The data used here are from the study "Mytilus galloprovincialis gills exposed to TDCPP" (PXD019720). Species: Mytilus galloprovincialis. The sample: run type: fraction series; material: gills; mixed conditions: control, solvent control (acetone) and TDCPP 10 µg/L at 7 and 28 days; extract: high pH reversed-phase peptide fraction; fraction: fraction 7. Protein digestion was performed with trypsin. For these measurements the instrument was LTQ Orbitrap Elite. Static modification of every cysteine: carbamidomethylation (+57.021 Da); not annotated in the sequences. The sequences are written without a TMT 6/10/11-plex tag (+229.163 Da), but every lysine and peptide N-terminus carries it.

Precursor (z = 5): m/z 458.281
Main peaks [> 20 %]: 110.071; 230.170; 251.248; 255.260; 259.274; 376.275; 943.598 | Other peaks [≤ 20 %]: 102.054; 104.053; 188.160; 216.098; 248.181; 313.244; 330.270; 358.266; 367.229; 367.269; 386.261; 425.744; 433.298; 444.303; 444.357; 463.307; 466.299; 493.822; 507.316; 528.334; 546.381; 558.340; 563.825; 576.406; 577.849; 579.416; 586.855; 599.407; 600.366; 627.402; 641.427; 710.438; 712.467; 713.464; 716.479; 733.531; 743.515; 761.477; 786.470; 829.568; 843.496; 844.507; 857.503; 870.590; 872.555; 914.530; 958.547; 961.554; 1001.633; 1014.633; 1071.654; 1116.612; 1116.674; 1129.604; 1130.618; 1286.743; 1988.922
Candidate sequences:
  GKVEAAGTNMHKK, probability 0.99
Mods: only the fixed ones
Formula: C89[13C]16H179N23[15N]4O26S
Backbone bonds with an ion: 10 of 12
Peak identities: 102.054 (E immonium); 104.053 (M immonium); 110.071 (H immonium); 230.170 (whole tag); 358.266 (y1-H2O); 367.269 (y2++); 376.275 (y1); 558.340 (y5++); 577.849 (b8-H2O++); 586.855 (b8++); 733.531 (y2); 743.515 (b3); 870.590 (y3); 872.555 (b4); 943.598 (b5); 1001.633 (y4); 1014.633 (b6); 1071.654 (b7); 1286.743 (b9)